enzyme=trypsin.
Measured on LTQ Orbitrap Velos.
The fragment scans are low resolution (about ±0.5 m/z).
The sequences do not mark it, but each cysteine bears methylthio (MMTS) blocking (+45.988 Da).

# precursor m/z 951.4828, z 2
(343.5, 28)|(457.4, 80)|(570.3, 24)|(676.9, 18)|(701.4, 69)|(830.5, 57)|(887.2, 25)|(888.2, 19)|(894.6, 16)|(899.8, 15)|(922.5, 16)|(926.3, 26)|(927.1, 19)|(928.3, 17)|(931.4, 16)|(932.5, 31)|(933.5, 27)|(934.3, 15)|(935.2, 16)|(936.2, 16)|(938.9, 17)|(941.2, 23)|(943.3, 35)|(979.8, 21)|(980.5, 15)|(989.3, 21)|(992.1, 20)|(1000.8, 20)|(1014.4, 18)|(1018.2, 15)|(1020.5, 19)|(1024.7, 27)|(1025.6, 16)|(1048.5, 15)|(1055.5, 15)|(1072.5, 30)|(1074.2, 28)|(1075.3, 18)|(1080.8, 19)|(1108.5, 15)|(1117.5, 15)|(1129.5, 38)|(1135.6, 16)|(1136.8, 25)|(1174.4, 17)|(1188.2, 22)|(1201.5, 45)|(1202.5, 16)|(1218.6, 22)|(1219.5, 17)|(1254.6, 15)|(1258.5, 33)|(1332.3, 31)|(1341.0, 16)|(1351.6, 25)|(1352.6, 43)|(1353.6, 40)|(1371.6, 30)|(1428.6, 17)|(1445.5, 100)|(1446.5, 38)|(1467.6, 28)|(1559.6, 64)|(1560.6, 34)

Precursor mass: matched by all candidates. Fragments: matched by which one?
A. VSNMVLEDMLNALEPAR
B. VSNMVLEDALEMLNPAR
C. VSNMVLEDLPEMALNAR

B.

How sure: 90%
Peak labels:
- y4, 457.4
- y5, 570.3
- y6, 701.4
- y7, 830.5
- y8, 943.3
- y9, 1014.4
- y10, 1129.5
- y11, 1258.5
- y12, 1371.6
- b10, 1072.5
- b11, 1201.5
- b12, 1332.3
- b13, 1445.5
- b14, 1559.6
- b10-NH3, 1055.5
- b13-NH3, 1428.6
- b11 iso1, 1202.5
- b13 iso1, 1446.5
- b14 iso1, 1560.6